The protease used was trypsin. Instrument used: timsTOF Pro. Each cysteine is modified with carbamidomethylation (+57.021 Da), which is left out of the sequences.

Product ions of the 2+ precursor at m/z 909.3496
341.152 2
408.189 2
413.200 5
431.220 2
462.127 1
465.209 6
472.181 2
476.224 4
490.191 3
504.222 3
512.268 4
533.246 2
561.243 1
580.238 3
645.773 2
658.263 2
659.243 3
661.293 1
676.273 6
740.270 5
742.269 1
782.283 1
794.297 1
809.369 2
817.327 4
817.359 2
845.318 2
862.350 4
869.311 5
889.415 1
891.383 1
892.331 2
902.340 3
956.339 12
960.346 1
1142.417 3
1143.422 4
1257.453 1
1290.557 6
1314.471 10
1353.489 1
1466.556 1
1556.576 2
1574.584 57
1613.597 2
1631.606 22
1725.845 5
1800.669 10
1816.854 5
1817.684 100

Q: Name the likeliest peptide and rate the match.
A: {"WGPYGDWSECDGCTK": 0.99}

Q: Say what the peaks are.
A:
m/z 408.19: y3
m/z 465.21: y4
m/z 580.24: y5
m/z 740.27: y6
m/z 869.31: y7
m/z 956.34: y8
m/z 1142.42: y9
m/z 1257.45: y10
m/z 1314.47: y11
m/z 1574.58: y13
m/z 1631.61: y14
m/z 504.22: b4
m/z 561.24: b5
m/z 676.27: b6
m/z 862.35: b7
m/z 1353.49: b11
m/z 1556.58: y13-H2O
m/z 1613.60: y14-H2O
m/z 658.26: b6-H2O
m/z 476.22: a4
m/z 533.25: a5
m/z 1817.68: precursor
m/z 462.13: int(ECDG)
m/z 1143.42: y9+i

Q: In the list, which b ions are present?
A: b4, b5, b6, b7 and b11.

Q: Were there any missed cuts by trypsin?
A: No site was missed.

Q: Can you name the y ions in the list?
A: y3, y4, y5, y6, y7, y8, y9, y10, y11, y13 and y14.

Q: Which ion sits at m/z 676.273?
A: Assignment for m/z 676.273: b6, i.e. the first 6 residues (WGPYGD), charge 1+.